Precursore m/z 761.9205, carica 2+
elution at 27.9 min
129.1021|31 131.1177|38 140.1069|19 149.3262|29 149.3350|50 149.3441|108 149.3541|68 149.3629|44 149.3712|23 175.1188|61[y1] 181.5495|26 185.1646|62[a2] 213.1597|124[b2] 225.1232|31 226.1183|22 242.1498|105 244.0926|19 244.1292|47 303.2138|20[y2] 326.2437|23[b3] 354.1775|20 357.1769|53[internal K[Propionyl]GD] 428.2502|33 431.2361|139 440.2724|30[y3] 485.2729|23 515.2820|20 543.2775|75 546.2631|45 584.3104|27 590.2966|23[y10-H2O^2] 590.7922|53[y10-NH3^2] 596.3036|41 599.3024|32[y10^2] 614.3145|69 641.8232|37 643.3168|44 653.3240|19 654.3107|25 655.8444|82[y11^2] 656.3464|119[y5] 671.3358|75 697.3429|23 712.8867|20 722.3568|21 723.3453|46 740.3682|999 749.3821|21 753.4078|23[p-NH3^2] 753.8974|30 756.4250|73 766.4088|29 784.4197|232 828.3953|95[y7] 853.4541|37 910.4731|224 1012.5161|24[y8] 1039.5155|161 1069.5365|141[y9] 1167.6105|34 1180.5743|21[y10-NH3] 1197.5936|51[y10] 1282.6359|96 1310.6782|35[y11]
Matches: {"VLLQGK[Propionyl]GDSEHKR": "probable"}
Calculated mass: 1521.8263 Da
Bonds covered: 9 of 12
Measured neutral mass: 1521.826 Da
Order taken from the database: V1-L2, G7-D8, S9-E10

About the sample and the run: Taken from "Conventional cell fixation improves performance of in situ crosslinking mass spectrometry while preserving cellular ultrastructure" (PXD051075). Species in the dataset: Escherichia coli and Homo sapiens. Experimental condition: strain: A549; material: cells; treatment: 4% formaldehyde fixation; dose: 1 mM labeling reagent; time: 30 min labeling; medium: Ham's F-12K with 10% FBS. Digestion: trypsin. The instrument in this experiment was Orbitrap Eclipse; ions were fragmented by HCD.